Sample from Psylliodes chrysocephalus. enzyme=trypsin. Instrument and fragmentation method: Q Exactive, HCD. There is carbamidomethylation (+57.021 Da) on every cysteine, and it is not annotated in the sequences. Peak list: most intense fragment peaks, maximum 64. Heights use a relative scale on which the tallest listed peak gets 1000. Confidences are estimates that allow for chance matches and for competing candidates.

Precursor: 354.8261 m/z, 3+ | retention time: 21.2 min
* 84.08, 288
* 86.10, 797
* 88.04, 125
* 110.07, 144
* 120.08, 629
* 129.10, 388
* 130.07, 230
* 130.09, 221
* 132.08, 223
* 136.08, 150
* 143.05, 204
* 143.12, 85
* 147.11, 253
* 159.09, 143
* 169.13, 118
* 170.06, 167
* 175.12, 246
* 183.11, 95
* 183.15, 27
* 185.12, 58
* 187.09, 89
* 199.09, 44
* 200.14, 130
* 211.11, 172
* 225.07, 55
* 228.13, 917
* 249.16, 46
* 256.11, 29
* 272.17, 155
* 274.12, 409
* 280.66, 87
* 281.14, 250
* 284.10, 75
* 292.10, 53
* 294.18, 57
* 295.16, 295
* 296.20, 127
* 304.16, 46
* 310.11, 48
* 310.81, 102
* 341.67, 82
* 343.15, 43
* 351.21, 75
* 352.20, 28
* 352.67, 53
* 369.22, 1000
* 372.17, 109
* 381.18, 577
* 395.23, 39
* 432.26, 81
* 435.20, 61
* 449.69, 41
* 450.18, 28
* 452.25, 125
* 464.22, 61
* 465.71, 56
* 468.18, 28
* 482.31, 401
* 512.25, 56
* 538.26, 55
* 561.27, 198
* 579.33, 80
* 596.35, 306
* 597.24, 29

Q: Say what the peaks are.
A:
147.11: y1
294.18: y2
395.23: y3
452.25: y4
295.16: y5++
352.67: y6++
381.18: y7++
129.10: y1-H2O
130.09: y1-NH3
372.17: y7-H2O++
465.71: y8-NH3++
284.10: b2-H2O
88.04: a1
274.12: a2
310.11: internal-GDH
84.08: imm. K-NH3
110.07: imm. H
120.08: imm. F
159.09: imm. W

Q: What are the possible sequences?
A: DWGDHGTFK - 99%

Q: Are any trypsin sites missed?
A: No site was missed.